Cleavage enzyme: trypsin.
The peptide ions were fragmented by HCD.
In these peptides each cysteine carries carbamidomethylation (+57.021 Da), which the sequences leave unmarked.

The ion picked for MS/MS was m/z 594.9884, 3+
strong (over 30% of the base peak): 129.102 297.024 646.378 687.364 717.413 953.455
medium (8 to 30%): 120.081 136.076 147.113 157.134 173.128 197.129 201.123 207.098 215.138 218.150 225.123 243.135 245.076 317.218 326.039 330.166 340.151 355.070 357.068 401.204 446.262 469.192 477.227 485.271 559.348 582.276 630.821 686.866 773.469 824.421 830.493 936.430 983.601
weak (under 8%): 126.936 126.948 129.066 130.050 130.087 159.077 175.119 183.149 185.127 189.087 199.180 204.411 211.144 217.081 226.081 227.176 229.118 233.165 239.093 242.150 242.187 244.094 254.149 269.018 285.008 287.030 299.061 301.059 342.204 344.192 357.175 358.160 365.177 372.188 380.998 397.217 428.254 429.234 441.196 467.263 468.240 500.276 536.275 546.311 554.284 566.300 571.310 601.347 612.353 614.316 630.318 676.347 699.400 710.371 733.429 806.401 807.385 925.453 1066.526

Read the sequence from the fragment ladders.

A precursor at m/z 594.9884 with charge 3+ means a neutral mass of 1781.943 Da.

Take water plus a proton (19.018) as the start and read the y series from the C-terminus:
y1 147.113: +128.095 = K
y2 218.150: +71.037 = A
y3 317.218: +99.068 = V
y4 446.262: +129.044 = E
y5 559.348: +113.086 = L/I
y6 646.378: +87.030 = S
y7 717.413: +71.035 = A
y8 830.493: +113.080 = L/I
From the last y ion up to MH+: 952.46 = residues left unassigned

b ladder from the N-terminus, baseline proton = 1.007:
b ion 225.123: +224.116 = residues left unassigned
b ion 340.151: +115.028 = D
b ion 469.192: +129.041 = E
b ion 582.276: +113.084 = L/I
b ion 710.371: +128.095 = K
b ion 824.421: +114.050 = N
b ion 953.455: +129.034 = E

The steps fix <224.116>DELKNELASLEVAK, where a mass stands for residues that they leave open. Leu and Ile weigh the same, so both are written L.

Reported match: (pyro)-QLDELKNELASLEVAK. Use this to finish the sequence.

224.116 = (pyro)-QL (calculated 224.116)
The peptide's calculated mass is 1781.941 Da.

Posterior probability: 99%
Ions assigned:
| m/z | ion |
|---|---|
| 129.102 | y1-H2O |
| 130.087 | y1-NH3 |
| 147.113 | y1 |
| 157.134 | internal LA-CO |
| 159.077 | internal AS |
| 185.127 | internal LA |
| 197.129 | a2 |
| 201.123 | y2-NH3 |
| 215.138 | internal EL-CO |
| 217.081 | internal DE-CO |
| 218.150 | y2 |
| 225.123 | b2 |
| 226.081 | internal NE-H2O |
| 229.118 | internal LD |
| 242.187 | internal LK |
| 243.135 | internal EL |
| 244.094 | internal NE |
| 245.076 | internal DE |
| 317.218 | y3 |
| 330.166 | internal SLE |
| 340.151 | b3 |
| 342.204 | internal LEV |
| 357.175 | internal NEL |
| 358.160 | internal LDE |
| 372.188 | internal KNE |
| 401.204 | internal ELAS |
| 428.254 | y4-H2O |
| 429.234 | y4-NH3 |
| 441.196 | a4 |
| 446.262 | y4 |
| 469.192 | b4 |
| 477.227 | b8++ |
| 485.271 | internal ELKN |
| 554.284 | a5 |
| 559.348 | y5 |
| 582.276 | b5 |
| 601.347 | y11++ |
| 646.378 | y6 |
| 699.400 | y7-H2O |
| 710.371 | b6 |
| 717.413 | y7 |
| 806.401 | b7-H2O |
| 807.385 | b7-NH3 |
| 824.421 | b7 |
| 830.493 | y8 |
| 936.430 | b8-NH3 |
| 953.455 | b8 |